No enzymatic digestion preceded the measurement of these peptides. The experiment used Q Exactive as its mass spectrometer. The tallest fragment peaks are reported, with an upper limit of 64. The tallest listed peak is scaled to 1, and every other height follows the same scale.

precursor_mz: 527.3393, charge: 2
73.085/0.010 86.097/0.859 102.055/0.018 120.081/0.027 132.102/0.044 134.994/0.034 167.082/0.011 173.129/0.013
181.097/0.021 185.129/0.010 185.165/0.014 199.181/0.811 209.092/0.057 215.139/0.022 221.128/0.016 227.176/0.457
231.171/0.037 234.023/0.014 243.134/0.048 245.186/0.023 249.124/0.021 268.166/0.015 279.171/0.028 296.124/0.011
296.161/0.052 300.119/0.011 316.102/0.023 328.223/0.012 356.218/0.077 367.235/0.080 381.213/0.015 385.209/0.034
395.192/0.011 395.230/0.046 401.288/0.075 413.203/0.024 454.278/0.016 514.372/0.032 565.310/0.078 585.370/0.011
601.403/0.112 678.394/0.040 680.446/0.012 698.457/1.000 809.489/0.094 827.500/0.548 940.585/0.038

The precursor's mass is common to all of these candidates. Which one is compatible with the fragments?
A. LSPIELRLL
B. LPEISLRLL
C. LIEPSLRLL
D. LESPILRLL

Chosen: C (LIEPSLRLL).

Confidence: 99%
Peak annotations:
| m/z | ion |
|---|---|
| 86.097 | imm L/I |
| 102.055 | imm E |
| 132.102 | y1 |
| 199.181 | a2 |
| 215.139 | internal IE-CO |
| 227.176 | b2 |
| 243.134 | internal IE |
| 245.186 | y2 |
| 328.223 | a3 |
| 356.218 | b3 |
| 401.288 | y3 |
| 454.278 | internal PSLR |
| 514.372 | y4 |
| 601.403 | y5 |
| 680.446 | y6-H2O |
| 698.457 | y6 |
| 809.489 | b7 |
| 827.500 | y7 |
| 940.585 | y8 |